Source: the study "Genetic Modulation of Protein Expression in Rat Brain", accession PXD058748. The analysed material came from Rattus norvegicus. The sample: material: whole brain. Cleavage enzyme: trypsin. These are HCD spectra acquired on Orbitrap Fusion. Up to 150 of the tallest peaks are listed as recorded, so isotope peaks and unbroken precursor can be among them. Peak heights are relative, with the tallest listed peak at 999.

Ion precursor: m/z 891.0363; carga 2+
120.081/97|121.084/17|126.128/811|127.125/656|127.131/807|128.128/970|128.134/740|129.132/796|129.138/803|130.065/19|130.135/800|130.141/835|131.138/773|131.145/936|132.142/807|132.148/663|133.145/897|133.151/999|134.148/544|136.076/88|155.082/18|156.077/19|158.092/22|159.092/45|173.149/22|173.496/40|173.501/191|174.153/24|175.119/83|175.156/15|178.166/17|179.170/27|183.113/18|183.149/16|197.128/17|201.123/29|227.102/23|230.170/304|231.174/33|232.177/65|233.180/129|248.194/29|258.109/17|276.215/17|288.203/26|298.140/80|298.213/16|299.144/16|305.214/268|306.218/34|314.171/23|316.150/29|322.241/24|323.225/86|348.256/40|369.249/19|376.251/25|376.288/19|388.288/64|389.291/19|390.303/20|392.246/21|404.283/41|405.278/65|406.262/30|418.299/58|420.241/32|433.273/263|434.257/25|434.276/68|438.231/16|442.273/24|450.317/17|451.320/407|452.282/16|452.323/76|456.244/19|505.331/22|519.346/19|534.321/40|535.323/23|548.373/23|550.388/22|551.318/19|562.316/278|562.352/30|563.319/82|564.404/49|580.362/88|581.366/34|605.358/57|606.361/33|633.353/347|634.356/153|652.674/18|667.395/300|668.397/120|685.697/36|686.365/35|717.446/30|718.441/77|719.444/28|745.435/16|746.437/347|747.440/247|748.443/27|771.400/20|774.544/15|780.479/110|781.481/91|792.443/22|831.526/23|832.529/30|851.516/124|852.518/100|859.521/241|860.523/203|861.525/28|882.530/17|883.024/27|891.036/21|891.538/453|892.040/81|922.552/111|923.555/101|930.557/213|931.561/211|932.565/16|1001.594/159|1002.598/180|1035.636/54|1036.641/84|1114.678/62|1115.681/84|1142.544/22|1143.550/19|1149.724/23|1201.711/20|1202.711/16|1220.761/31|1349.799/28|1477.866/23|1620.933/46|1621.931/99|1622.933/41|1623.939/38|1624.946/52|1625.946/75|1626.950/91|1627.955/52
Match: [+304.2071]-QEALLAAISEK[+304.2071]
Confidence in the match: 99%
Modifications: a TMTpro tag on the N-terminus and a TMTpro tag on K11 | Molecular formula: C67[13C]14H139N15[15N]4O24 | Monoisotopic mass: 1780.0591 Da | Mass error: -0.6 ppm | Backbone bonds with an ion: 10 of 10 | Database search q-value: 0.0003 | Measured neutral mass: 1780.058 Da | Stretches of unproven order: none
Ions assigned:
133.151 reporter ion
128.128 reporter ion
131.145 reporter ion
133.145 reporter ion
130.141 reporter ion
126.128 reporter ion
127.131 reporter ion
132.142 reporter ion
129.138 reporter ion
130.135 reporter ion
129.132 reporter ion
131.138 reporter ion
128.134 reporter ion
132.148 reporter ion
127.125 reporter ion
134.148 reporter ion
451.320 y1
633.353 b3
746.437 b4
667.395 y3
562.316 b2
305.214 cleaved tag
433.273 b1
747.440 b4 13C
859.521 b5
930.557 b6
931.561 b6 13C
860.523 b5 13C
1002.598 b7 13C
1001.594 b7
634.356 b3 13C
851.516 y5
668.397 y3 13C
922.552 y6
780.479 y4
923.555 y6 13C
852.518 y5 13C
781.481 y4 13C
580.362 y2
1115.681 b8 13C
563.319 b2 13C
718.441 a4
452.323 y1 13C
434.276 b1 13C
405.278 a1
1114.678 b8
605.358 a3
1035.636 y7
534.321 a2
581.366 y2 13C
306.218 cleaved tag 13C
606.361 a3 13C
562.352 y2-H2O
201.123 IS internal
719.444 a4 13C
861.525 b5 13C2
883.024 prec-NH3²⁺ 13C
748.443 b4 13C2
535.323 a2 13C
831.526 a5
314.171 EAL internal
891.036 prec²⁺
1201.711 b9
369.249 ALLA internal
183.113 IS-H2O internal
882.530 prec-NH3²⁺
932.565 b6 13C2
1202.711 b9 13C
298.213 ALL internal